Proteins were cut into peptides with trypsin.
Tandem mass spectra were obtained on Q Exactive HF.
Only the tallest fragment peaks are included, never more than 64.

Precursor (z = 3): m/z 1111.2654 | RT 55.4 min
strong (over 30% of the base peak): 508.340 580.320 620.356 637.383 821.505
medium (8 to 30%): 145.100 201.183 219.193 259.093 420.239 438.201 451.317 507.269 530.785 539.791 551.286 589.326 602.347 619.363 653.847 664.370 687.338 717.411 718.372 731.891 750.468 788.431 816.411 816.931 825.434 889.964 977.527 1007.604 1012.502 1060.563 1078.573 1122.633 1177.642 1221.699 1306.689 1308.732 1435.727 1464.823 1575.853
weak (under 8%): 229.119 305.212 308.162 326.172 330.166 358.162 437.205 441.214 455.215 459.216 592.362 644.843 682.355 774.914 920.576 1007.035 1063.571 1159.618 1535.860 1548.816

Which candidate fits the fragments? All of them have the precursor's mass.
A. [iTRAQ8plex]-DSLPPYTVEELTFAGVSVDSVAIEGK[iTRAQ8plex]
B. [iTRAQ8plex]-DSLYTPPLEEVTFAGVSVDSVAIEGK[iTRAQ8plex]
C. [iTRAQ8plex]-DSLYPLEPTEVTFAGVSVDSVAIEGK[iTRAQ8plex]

[iTRAQ8plex]-DSLPPYTVEELTFAGVSVDSVAIEGK[iTRAQ8plex], choice A. Matched b and y ion counts: 22 for A, 17 for B and 16 for C.

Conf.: confident, 99%
Matched peaks:
229.119  VE internal
259.093  EE internal
305.212  whole tag
330.166  TVE internal
358.162  VEE internal
420.239  b1
451.317  y1
507.269  b2
508.340  y2
592.362  a3
602.347  b3-H2O
620.356  b3
637.383  y3
687.338  PPYTVE internal
717.411  b4
750.468  y4
821.505  y5
920.576  y6
977.527  b6
1007.604  y7
1060.563  b7-H2O
1078.573  b7
1122.633  y8
1177.642  b8
1221.699  y9
1306.689  b9
1308.732  y10
1435.727  b10
1464.823  y12
1535.860  y13
1548.816  b11